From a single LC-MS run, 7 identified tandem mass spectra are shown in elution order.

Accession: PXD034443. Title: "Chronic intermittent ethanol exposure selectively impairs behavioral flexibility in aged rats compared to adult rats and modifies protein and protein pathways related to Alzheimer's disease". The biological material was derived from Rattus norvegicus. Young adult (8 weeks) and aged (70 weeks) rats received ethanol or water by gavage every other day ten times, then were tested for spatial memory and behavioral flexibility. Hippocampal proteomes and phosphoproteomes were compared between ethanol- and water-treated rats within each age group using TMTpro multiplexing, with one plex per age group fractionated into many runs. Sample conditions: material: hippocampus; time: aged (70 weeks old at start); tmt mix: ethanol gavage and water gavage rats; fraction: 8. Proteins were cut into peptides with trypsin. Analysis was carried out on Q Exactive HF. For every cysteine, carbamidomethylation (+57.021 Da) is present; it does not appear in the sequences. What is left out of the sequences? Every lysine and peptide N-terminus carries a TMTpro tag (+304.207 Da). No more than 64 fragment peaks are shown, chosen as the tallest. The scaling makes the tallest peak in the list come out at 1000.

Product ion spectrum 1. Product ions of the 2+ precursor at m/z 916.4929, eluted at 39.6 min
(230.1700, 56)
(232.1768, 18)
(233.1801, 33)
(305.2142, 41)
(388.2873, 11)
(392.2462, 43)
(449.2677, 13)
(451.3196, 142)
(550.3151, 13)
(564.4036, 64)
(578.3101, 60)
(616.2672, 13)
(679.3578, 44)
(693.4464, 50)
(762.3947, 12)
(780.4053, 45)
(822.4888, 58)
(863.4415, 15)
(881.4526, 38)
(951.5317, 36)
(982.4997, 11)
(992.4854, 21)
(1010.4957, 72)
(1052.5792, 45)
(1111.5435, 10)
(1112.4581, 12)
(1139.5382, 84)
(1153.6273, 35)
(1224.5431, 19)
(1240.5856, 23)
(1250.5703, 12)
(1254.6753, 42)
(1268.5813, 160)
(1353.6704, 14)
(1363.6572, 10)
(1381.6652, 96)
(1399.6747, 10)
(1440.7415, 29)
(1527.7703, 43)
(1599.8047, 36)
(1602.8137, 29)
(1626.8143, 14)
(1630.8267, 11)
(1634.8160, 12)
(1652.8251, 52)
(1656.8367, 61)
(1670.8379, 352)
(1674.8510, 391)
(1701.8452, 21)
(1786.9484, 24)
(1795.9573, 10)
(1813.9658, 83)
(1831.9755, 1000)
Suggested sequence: SGETTTEEEIK
Estimated confidence: 0.99
Elemental formula: C65[13C]14H132N14[15N]4O30 | Residues the ladder does not order: none
Peak assignments: 451.3196 y1, 564.4036 y2, 693.4464 y3, 822.4888 y4, 951.5317 y5, 1052.5792 y6, 1153.6273 y7, 1254.6753 y8, 1440.7415 y10, 392.2462 b1, 449.2677 b2, 578.3101 b3, 679.3578 b4, 780.4053 b5, 881.4526 b6, 1010.4957 b7, 1139.5382 b8, 1268.5813 b9, 1381.6652 b10, 762.3947 b5-H2O, 863.4415 b6-H2O, 992.4854 b7-H2O, 1250.5703 b9-H2O, 1363.6572 b10-H2O, 550.3151 a3, 982.4997 a7, 1111.5435 a8, 1240.5856 a9, 1353.6704 a10, 1831.9755 precursor, 305.2142 tag ion

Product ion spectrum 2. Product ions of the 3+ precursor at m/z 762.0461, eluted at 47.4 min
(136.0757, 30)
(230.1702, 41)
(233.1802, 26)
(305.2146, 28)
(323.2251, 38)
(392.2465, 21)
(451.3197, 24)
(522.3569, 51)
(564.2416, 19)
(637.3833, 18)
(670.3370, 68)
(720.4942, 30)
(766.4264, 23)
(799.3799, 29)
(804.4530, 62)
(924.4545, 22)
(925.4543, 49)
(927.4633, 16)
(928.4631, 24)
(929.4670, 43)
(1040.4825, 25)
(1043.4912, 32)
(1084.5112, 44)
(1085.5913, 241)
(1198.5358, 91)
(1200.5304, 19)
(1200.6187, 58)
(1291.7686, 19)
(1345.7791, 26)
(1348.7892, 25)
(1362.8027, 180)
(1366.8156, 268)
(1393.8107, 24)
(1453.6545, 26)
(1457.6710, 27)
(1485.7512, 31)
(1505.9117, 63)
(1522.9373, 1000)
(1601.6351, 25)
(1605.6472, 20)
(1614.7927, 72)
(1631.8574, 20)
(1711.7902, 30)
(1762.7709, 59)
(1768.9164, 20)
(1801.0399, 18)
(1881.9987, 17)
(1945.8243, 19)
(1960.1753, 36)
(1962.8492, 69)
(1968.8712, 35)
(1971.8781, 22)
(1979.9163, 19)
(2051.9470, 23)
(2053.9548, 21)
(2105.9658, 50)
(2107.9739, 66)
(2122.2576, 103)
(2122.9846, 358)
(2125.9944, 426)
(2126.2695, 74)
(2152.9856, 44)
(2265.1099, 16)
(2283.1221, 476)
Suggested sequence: SYDEGLDDYREDAK
Estimated confidence: 0.99
Elemental formula: C86[13C]14H152N20[15N]4O36 | Residues the ladder does not order: Y2-D3, G5-D7, Y9-R10
Peak assignments: 451.3197 y1, 522.3569 y2, 637.3833 y3, 766.4264 y4, 1085.5913 y6, 1200.6187 y7, 1485.7512 y10, 1614.7927 y11, 392.2465 b1, 670.3370 b3, 799.3799 b4, 1084.5112 b7, 1762.7709 b12, 136.0757 Imm-Y, 305.2146 tag ion

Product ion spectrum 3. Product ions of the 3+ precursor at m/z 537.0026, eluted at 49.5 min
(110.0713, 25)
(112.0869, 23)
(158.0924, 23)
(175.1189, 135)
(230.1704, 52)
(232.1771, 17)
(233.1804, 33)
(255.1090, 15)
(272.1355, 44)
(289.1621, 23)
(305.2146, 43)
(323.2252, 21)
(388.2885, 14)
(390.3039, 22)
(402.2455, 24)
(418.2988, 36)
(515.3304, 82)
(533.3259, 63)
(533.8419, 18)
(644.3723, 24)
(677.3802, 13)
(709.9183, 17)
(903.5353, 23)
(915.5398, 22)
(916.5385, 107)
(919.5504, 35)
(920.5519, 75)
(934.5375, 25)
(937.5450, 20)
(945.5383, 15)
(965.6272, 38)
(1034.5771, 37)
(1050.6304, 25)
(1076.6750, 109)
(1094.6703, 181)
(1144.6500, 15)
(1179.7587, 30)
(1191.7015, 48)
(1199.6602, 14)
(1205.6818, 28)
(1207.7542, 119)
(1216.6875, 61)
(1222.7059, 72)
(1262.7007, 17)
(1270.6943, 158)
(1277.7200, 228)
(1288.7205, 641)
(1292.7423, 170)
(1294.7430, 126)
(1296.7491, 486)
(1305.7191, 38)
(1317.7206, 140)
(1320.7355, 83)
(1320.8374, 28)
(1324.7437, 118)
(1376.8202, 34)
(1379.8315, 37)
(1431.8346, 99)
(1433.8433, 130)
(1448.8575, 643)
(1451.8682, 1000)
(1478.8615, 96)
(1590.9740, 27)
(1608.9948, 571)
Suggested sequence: IDKELINR
Estimated confidence: 0.90
Elemental formula: C59[13C]14H127N15[15N]4O20 | Residues the ladder does not order: none
Peak assignments: 175.1189 y1, 289.1621 y2, 402.2455 y3, 515.3304 y4, 644.3723 y5, 1076.6750 y6, 1191.7015 y7, 418.2988 b1, 533.3259 b2, 965.6272 b3, 1094.6703 b4, 1207.7542 b5, 1320.8374 b6, 158.0924 y1-NH3, 272.1355 y2-NH3, 390.3039 a1, 1179.7587 a5, 1608.9948 precursor, 112.0869 Imm-R-NH3, 305.2146 tag ion

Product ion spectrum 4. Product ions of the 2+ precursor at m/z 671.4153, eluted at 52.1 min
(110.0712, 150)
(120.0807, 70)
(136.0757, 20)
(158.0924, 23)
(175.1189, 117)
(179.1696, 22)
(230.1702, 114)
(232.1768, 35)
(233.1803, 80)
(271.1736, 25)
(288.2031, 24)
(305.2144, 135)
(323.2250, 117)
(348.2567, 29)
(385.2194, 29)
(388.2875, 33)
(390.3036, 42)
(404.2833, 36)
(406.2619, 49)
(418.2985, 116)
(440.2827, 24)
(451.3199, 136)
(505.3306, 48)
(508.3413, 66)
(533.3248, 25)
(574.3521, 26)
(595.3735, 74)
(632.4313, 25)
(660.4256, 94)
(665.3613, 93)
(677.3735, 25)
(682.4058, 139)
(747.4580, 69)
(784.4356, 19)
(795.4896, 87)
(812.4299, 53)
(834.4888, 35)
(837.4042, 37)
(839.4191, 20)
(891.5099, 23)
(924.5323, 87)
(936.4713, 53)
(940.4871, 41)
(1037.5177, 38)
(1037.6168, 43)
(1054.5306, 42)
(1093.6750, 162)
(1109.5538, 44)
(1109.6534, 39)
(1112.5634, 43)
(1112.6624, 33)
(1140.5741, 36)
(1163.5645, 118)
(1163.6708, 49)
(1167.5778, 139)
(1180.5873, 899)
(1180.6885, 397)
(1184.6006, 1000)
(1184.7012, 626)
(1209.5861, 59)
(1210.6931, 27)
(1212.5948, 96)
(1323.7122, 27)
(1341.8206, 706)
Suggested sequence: LEISSGK
Estimated confidence: 0.90
Elemental formula: C47[13C]14H106N10[15N]4O18 | Residues the ladder does not order: none
Peak assignments: 451.3199 y1, 508.3413 y2, 595.3735 y3, 682.4058 y4, 795.4896 y5, 924.5323 y6, 418.2985 b1, 660.4256 b3, 747.4580 b4, 834.4888 b5, 891.5099 b6, 390.3036 a1, 632.4313 a3, 1341.8206 precursor, 305.2144 tag ion

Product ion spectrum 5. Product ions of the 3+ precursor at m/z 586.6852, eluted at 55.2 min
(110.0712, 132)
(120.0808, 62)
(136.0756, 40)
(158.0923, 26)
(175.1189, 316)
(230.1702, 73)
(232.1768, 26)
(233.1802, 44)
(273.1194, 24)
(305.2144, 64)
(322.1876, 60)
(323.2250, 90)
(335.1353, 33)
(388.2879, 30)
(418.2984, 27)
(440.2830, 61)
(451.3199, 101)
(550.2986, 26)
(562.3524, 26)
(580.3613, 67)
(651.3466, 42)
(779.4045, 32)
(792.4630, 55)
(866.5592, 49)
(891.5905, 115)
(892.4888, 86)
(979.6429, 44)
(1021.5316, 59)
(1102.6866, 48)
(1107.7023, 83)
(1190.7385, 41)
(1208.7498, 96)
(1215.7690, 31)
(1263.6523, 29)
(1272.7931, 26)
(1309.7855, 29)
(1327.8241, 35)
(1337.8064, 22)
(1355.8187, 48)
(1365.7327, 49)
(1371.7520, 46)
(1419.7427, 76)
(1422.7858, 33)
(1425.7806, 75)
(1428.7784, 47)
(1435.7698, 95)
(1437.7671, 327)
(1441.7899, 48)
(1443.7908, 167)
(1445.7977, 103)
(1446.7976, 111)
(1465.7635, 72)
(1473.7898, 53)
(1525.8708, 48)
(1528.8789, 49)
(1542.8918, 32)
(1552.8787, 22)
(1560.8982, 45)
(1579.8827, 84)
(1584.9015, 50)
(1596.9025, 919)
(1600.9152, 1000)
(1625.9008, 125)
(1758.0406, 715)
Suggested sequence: KELQTFIDR
Estimated confidence: 0.99
Elemental formula: C67[13C]14H134N16[15N]4O22 | Residues the ladder does not order: I7-D8
Peak assignments: 175.1189 y1, 550.2986 y4, 651.3466 y5, 779.4045 y6, 892.4888 y7, 1021.5316 y8, 866.5592 b2, 979.6429 b3, 1107.7023 b4, 1208.7498 b5, 1355.8187 b6, 792.4630 b8++, 158.0923 y1-NH3, 273.1194 y2-NH3, 1190.7385 b5-H2O, 1337.8064 b6-H2O, 1327.8241 a6, 1758.0406 precursor, 120.0808 Imm-F, 305.2144 tag ion

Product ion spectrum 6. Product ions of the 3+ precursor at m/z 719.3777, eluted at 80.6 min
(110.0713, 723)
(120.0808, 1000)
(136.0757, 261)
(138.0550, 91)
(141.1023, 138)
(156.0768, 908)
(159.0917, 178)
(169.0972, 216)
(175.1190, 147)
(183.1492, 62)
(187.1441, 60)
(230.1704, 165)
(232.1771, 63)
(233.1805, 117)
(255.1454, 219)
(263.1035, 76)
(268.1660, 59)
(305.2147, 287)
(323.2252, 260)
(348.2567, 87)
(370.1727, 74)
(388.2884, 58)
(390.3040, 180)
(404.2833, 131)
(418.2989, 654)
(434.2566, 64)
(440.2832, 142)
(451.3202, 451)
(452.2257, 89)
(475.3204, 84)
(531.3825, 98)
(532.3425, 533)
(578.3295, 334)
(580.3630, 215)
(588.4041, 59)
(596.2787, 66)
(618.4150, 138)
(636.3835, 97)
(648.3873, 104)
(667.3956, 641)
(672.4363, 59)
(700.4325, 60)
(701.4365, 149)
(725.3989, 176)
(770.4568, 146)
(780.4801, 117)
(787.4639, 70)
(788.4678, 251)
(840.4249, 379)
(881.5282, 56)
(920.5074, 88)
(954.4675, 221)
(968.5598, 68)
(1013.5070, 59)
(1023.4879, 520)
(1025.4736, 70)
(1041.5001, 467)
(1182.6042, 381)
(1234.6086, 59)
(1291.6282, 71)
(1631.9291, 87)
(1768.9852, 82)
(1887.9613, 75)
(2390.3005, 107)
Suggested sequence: LCFDNSFSTISEK
Estimated confidence: 0.99
Elemental formula: C83[13C]14H152N18[15N]4O30S | Residues the ladder does not order: none
Peak assignments: 451.3202 y1, 580.3630 y2, 667.3956 y3, 780.4801 y4, 881.5282 y5, 968.5598 y6, 418.2989 b1, 578.3295 b2, 725.3989 b3, 840.4249 b4, 954.4675 b5, 1041.5001 b6, 1023.4879 b6-H2O, 390.3040 a1, 1013.5070 a6, 263.1035 internal FD, 120.0808 Imm-F, 305.2147 tag ion

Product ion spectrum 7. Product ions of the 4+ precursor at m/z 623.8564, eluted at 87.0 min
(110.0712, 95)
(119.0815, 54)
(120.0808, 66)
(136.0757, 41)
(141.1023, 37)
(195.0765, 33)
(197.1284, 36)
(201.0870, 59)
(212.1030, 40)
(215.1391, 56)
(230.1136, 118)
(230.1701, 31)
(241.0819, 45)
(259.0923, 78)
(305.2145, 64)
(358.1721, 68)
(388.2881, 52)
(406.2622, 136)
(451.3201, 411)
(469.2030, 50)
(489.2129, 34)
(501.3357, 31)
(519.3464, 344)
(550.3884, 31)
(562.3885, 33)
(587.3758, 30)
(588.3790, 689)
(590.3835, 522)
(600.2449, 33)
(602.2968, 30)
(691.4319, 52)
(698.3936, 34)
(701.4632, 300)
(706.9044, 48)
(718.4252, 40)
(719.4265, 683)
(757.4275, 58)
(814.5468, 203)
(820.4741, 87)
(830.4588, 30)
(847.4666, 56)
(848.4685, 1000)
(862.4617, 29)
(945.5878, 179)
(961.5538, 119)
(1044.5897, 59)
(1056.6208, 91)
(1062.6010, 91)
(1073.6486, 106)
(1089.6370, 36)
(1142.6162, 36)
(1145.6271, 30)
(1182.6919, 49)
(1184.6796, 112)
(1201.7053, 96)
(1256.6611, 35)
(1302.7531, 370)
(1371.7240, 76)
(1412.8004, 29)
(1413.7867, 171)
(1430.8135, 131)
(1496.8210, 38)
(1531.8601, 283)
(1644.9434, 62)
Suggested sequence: TLAEELTQTQQMLLHK
Estimated confidence: 0.99
Elemental formula: C97[13C]14H188N24[15N]4O33S | Residues the ladder does not order: none
Peak assignments: 451.3201 y1, 588.3790 y2, 701.4632 y3, 814.5468 y4, 945.5878 y5, 1073.6486 y6, 1201.7053 y7, 1302.7531 y8, 1430.8135 y9, 1531.8601 y10, 1644.9434 y11, 406.2622 b1, 519.3464 b2, 590.3835 b3, 719.4265 b4, 848.4685 b5, 961.5538 b6, 1062.6010 b7, 1056.6208 y6-NH3, 1184.6796 y7-NH3, 1412.8004 y9-H2O, 1413.7867 y9-NH3, 706.9044 y9-H2O++, 757.4275 y10-H2O++, 501.3357 b2-H2O, 830.4588 b5-H2O, 1044.5897 b7-H2O, 562.3885 a3, 691.4319 a4, 820.4741 a5, 197.1284 internal LT-H2O, 201.0870 internal AE, 212.1030 internal TQ-H2O, 215.1391 internal LT, 230.1136 internal TQ, 241.0819 internal EE-H2O, 259.0923 internal EE, 358.1721 internal QTQ, 489.2129 internal TQQM, 110.0712 Imm-H, 305.2145 tag ion